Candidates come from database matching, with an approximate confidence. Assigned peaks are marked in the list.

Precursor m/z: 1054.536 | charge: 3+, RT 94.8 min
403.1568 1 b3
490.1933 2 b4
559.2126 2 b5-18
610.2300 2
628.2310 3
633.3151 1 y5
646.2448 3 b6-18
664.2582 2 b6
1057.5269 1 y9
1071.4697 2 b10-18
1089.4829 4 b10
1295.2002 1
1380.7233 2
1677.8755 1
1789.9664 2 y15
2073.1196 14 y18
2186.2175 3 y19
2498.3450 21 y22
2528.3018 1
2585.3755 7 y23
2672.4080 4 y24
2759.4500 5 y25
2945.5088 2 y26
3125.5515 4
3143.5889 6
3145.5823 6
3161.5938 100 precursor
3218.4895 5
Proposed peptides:
  ESWSSSPTNLPSVLQQIHLPIVDQGIC[+57.0215]R (highly likely, 90%)
Intensity explained: 85%
Backbone bonds with an ion: 10 of 27
From protein: Prothrombin (f2, A0A8C2J8Y4)
Measured neutral mass: 3160.586 Da
Order not shown by the fragments: E1-S2, P7-N9, P11-V13, L14-L19, P20-D23, Q24-R28

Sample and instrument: Enzyme: trypsin. The experiment used timsTOF Pro as its mass spectrometer.